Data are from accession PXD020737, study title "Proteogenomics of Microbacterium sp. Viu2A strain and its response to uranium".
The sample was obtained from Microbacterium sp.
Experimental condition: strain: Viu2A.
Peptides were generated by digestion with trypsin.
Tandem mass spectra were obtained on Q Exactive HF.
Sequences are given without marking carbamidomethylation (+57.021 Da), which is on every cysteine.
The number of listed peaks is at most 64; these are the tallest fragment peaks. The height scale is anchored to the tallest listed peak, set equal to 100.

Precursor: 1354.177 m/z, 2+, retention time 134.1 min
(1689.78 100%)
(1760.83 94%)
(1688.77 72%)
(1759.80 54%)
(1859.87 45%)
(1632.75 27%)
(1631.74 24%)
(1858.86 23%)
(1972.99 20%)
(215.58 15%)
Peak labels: 1631.74 -> y15, 1688.77 -> y16 +G, 1759.80 -> y17 +A, 1858.86 -> y18 +V, 1689.78 -> y16 M+1, 1859.87 -> y18 M+1
ID: ISSYITALVAGPYESTFSELTSASGR
Estimated confidence: 0.60
Alternative assignments: something else, 0.40